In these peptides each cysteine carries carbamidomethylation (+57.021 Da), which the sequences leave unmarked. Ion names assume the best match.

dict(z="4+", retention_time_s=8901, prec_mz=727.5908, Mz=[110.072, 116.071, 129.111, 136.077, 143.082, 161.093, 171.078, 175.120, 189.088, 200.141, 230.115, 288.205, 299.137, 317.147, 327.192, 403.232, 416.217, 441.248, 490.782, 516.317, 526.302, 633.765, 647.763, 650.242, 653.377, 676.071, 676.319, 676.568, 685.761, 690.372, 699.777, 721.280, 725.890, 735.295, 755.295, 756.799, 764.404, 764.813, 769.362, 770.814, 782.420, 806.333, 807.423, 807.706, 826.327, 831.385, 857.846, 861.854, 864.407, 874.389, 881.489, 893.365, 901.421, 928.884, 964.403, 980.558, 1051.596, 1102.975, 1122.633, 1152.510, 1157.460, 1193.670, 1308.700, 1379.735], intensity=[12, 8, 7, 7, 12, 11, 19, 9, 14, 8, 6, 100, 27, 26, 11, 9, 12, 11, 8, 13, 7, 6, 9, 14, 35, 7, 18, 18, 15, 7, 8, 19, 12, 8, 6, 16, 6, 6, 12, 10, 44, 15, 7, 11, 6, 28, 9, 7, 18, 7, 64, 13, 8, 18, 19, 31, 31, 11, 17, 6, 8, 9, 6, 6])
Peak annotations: 288.205 is y2, 881.489 is y7, 782.420 is y6, 653.377 is y5, 980.558 is y8, 1051.596 is y9, 831.385 is y23+++, 299.137 is b3-H2O, 317.147 is b3, 964.403 is b19++, 171.078 is b2-H2O, 864.407 is y24+++, 928.884 is b18++, 1122.633 is y10, 189.088 is b2, 516.317 is y4, 893.365 is b17++, 110.072 is immonium H, 416.217 is b4, 143.082 is internal-AA, 725.890 is y14++, 769.362 is y21+++, 327.192 is y5++, 161.093 is a2, 441.248 is y7++, 807.706 is y22+++, 647.763 is b12++, 1193.670 is y11, 857.846 is b16++, 403.232 is y3, 175.120 is y1, 490.782 is y8++, 1157.460 is b11, 136.077 is immonium Y, 690.372 is y13++, 526.302 is y9++, 807.423 is y15++, 764.813 is b14++, 1308.700 is y12, 230.115 is internal-TQ, 764.404 is y6-H2O, 1379.735 is y13
Candidates, best first:
- STQVADGHDMDHYAADAAAVVEHLDLR (0.99)
Monoisotopic mass: 2906.3253 Da; Protein match: Probable chloride peroxidase protein (RHE_CH02571, Q2K741); Observed mass: 2906.334 Da; Order taken from the database: S1-T2, G7-D11

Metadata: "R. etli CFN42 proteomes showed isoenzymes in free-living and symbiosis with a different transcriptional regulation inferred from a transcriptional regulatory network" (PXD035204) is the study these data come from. The sample under study is from Rhizobium etli CFN 42. Recorded for this sample: strain: CFN42; material: bacteroids from root nodules; setting: symbiosis with Phaseolus vulgaris; time: 18 days post-inoculation. The digest was prepared with trypsin. The measurements used LTQ as the mass spectrometer and HCD for fragmentation.